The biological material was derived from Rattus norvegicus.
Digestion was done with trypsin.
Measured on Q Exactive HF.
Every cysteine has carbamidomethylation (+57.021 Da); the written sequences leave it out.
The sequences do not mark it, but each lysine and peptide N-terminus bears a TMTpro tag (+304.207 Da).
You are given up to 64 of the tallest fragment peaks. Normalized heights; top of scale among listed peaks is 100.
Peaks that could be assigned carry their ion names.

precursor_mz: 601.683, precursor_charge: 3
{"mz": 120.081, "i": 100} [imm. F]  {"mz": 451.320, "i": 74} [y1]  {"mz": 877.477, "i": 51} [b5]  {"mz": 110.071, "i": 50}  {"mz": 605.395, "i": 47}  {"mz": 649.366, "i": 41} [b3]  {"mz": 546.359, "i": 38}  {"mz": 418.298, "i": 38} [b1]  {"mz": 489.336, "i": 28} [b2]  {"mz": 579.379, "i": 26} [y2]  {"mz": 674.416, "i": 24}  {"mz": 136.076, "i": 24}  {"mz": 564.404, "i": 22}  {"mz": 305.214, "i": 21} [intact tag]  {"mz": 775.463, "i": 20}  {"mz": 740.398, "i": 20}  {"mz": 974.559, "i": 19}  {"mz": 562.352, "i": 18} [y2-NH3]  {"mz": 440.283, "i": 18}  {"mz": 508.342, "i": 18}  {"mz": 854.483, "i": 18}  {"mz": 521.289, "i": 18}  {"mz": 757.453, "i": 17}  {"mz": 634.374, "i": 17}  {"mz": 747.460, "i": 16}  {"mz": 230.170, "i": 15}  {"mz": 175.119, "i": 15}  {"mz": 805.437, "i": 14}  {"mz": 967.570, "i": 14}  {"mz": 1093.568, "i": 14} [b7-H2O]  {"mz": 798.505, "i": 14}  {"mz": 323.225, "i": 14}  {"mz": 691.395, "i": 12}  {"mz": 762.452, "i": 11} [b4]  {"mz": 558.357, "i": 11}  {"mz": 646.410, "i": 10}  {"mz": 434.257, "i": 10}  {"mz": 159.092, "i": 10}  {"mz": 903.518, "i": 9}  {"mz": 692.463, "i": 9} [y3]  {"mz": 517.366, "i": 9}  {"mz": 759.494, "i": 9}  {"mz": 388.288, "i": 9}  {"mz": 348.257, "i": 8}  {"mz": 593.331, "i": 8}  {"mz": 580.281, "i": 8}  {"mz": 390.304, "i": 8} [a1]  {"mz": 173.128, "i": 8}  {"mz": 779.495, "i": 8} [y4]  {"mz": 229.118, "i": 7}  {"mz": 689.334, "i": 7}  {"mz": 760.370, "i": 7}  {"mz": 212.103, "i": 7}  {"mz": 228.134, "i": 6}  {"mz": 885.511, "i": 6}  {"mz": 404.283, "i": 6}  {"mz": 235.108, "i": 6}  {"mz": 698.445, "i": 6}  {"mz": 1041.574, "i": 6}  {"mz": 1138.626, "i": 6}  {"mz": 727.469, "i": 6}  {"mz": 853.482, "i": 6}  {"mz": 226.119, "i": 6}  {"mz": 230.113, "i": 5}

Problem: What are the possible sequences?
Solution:
  IACLDFSLQK [0.99]

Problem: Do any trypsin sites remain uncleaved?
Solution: The peptide contains none.